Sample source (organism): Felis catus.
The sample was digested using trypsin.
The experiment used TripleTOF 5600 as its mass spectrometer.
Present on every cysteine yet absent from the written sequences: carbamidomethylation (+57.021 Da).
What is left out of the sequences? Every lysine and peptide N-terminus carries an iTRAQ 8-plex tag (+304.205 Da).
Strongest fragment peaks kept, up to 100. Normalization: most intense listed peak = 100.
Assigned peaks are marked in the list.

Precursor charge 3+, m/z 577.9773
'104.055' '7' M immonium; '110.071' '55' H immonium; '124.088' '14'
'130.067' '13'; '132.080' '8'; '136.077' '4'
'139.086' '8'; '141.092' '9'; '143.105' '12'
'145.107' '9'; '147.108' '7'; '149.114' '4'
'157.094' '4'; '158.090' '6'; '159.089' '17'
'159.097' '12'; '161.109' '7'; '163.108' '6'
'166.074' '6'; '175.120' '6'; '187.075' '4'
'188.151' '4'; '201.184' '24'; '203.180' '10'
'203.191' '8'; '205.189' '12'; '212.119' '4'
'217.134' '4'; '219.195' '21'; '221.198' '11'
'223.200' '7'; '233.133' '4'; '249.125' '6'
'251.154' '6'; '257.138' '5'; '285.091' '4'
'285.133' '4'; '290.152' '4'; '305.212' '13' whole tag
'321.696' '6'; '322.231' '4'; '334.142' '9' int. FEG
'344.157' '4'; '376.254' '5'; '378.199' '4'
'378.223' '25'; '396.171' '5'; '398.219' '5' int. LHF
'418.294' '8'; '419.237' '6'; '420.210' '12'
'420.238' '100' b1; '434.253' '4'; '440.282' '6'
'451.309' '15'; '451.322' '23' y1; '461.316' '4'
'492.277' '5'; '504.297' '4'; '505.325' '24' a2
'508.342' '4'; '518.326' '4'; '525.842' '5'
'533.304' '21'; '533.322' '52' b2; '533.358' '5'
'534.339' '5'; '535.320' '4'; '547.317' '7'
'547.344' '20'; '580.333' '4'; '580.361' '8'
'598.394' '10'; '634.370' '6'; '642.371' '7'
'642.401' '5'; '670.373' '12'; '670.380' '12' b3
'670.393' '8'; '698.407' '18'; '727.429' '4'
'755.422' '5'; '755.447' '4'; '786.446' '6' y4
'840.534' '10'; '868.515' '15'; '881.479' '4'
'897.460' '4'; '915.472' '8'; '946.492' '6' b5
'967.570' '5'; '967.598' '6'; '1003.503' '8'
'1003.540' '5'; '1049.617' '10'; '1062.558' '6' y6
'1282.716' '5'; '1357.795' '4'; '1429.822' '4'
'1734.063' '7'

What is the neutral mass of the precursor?
Neutral mass: 1730.910 Da; formula: (m/z − 1.00728) × 3.

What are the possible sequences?
DLHFEGMFK
Conf.: 0.99
Next best: none

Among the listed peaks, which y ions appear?
y1, y4 and y6.